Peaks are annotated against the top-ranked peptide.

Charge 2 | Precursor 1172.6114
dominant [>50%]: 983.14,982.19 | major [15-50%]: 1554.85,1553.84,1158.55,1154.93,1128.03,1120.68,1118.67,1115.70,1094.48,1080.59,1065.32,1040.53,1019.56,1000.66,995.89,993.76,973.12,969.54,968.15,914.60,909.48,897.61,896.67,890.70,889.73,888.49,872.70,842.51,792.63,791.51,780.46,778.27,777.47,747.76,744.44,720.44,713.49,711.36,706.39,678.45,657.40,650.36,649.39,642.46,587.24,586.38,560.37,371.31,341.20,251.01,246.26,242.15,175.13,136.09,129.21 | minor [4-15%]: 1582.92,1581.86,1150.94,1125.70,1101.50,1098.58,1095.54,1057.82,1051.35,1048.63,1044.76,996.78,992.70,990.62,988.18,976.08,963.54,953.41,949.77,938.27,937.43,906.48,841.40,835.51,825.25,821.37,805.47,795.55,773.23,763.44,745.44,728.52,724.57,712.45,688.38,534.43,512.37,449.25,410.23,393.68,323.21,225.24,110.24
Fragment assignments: 791.51 (b7+) | 649.39 (b5+) | 777.47 (y15++) | 586.38 (y5+) | 1118.67 (y11+) | 744.44 (y7+) | 888.49 (b8+) | 792.63 (b7+ isotope) | 720.44 (b6+) | 371.31 (b3+) | 657.40 (y6+) | 1553.84 (y15+) | 136.09 (immonium Y) | 914.60 (y9+) | 242.15 (b2+) | 650.36 (b5+ isotope) | 1080.59 (b10-H2O+) | 246.26 (y2+) | 534.43 (b4+) | 225.24 (b2-NH3+) | 1098.58 (b10+) | 763.44 (a7+) | 745.44 (y7+ isotope)
Best candidate: LKEYN[Deamidated]AAPPLQGFGISAPDQVK, probability 99%
Chemical formula: C107H166N26O33; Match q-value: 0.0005; Residues the ladder does not order: L1-K2, P9-L10, G12-F13, G14-I15, P18-Q20, V21-K22

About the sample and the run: The digest was prepared with trypsin. Instrument = Orbitrap Fusion; fragmentation = HCD. MS2 resolution: low (0.5 m/z tolerance).